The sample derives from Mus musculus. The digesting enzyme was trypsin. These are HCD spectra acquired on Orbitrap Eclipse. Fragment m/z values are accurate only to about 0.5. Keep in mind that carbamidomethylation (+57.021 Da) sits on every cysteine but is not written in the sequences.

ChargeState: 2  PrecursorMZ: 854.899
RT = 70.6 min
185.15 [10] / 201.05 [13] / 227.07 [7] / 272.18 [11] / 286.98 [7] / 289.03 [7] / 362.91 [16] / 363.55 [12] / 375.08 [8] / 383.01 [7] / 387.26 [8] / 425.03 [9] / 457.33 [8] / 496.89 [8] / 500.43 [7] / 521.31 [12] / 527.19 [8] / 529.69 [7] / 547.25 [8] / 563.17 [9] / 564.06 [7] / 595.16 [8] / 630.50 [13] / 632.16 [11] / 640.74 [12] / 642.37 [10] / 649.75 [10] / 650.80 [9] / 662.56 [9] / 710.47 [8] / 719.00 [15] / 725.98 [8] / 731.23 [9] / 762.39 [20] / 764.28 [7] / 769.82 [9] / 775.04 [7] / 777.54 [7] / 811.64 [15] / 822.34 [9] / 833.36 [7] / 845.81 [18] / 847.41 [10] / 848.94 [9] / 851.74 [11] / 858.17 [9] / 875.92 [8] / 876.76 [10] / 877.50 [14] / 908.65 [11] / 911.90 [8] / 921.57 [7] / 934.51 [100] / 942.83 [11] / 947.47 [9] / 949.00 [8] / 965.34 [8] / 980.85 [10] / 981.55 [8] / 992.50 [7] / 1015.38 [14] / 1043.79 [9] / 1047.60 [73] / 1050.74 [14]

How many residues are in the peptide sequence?
It contains 15 residues.

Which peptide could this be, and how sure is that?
{"AESCDVLGDIQTCIK": "99%"}

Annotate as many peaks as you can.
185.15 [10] ? / 201.05 [13] b2 / 227.07 [7] ? / 272.18 [11] ? / 286.98 [7] ? / 289.03 [7] ? / 362.91 [16] ? / 363.55 [12] ? / 375.08 [8] ? / 383.01 [7] ? / 387.26 [8] ? / 425.03 [9] ? / 457.33 [8] ? / 496.89 [8] ? / 500.43 [7] ? / 521.31 [12] y4 / 527.19 [8] ? / 529.69 [7] ? / 547.25 [8] ? / 563.17 [9] b5 / 564.06 [7] ? / 595.16 [8] ? / 630.50 [13] ? / 632.16 [11] ? / 640.74 [12] ? / 642.37 [10] ? / 649.75 [10] ? / 650.80 [9] ? / 662.56 [9] ? / 710.47 [8] ? / 719.00 [15] ? / 725.98 [8] ? / 731.23 [9] ? / 762.39 [20] y6 / 764.28 [7] ? / 769.82 [9] ? / 775.04 [7] ? / 777.54 [7] ? / 811.64 [15] ? / 822.34 [9] ? / 833.36 [7] ? / 845.81 [18] parent-H2O^2 / 847.41 [10] ? / 848.94 [9] ? / 851.74 [11] ? / 858.17 [9] ? / 875.92 [8] ? / 876.76 [10] ? / 877.50 [14] y7 / 908.65 [11] ? / 911.90 [8] ? / 921.57 [7] ? / 934.51 [100] y8 / 942.83 [11] ? / 947.47 [9] b9 / 949.00 [8] ? / 965.34 [8] ? / 980.85 [10] ? / 981.55 [8] ? / 992.50 [7] ? / 1015.38 [14] ? / 1043.79 [9] ? / 1047.60 [73] y9 / 1050.74 [14] ?

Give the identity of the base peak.
m/z 934.51 is y8: the last 8 residues (GDIQTCIK), charge 1+.

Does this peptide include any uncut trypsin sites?
No site was missed.

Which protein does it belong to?
Myb-binding protein 1A (Mybbp1a, Q7TPV4), residues 609 to 623.